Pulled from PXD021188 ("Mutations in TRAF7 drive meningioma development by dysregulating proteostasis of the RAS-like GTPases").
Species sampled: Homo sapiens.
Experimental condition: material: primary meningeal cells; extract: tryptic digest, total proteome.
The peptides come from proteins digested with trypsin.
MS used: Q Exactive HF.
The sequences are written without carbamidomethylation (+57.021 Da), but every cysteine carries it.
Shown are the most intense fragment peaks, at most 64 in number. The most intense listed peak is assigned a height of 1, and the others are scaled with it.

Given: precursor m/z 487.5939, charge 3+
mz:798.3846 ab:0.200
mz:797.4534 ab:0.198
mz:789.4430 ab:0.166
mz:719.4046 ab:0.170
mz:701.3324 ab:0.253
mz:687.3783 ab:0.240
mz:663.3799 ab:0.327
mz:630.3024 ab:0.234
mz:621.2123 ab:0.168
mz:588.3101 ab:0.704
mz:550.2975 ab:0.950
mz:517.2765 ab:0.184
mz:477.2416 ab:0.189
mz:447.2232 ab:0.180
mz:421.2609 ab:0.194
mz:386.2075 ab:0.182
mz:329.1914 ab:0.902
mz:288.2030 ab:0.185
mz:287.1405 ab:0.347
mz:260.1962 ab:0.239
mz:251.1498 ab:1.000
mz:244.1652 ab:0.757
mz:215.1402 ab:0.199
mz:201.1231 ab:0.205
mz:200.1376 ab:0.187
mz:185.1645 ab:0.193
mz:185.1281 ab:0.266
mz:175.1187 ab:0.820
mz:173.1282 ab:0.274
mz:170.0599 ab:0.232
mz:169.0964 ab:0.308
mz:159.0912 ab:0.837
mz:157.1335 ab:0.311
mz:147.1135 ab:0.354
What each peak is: y1+ +R at 175.1187, y3+ +GP at 329.1914, y5+ +WD at 630.3024, y6+ +A at 701.3324, y7+ +P at 798.3846, b2+ +HL at 251.1498, b4+ +GL at 421.2609, b5+ +E at 550.2975, b6+ +I at 663.3799, int PA at 169.0964, imm(W) at 159.0912
First choice: HLGLEIPAWDGPR [confident]
PTMs: none
Monoisotopic mass: 1459.7572 Da
Bond coverage: 8 of 12
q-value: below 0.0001
Source protein: NAD-dependent protein deacylase sirtuin-6 (SIRT6, Q8N6T7)
Position in protein: 268-280
Species: Homo sapiens